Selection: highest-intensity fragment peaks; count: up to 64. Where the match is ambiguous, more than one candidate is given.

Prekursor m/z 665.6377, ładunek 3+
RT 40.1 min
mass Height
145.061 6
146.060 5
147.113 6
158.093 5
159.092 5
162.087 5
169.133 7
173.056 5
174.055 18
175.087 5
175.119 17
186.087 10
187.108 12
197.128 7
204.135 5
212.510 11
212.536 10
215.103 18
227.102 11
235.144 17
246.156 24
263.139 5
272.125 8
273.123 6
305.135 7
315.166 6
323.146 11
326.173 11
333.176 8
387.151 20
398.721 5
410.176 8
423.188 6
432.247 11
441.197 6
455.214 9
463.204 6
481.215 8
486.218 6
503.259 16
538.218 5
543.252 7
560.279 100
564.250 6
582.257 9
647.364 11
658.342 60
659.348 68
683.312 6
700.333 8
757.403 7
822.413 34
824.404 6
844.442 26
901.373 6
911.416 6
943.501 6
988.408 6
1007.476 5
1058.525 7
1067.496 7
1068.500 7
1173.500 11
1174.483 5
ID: NAHSATTW(diox)SGQYVGGAEAR, 0.90
Theoretical neutral mass: 1993.8878 Da
Intensity explained: 52%
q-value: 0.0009
Explained peaks: 560.279 (y6), 659.348 (y7), 822.413 (y8), 246.156 (y2), 235.144 (int(YV-CO)), 175.119 (y1), 503.259 (y5), 1173.500 (b11), 323.146 (b3), 186.087 (b2), 582.257 (b6), 272.125 (y6-NH3 2+), 410.176 (b4), 481.215 (b5), 543.252 (y6-NH3), 305.135 (b3-H2O), 463.204 (b5-H2O), 901.373 (b8), 145.061 (int(SG)), 683.312 (b7), 988.408 (b9), 564.250 (b6-H2O), 158.093 (a2), 1007.476 (y10), 159.092 (Imm-W), 263.139 (int(YV))

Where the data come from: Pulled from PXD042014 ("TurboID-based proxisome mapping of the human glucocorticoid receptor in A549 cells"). The sample was obtained from Homo sapiens. Sample conditions: strain: A549; material: cells; extract: streptavidin pull-down of biotinylated proteins. Enzyme used for proteolysis: trypsin. Spectra were acquired by HCD fragmentation; the instrument was Q Exactive HF.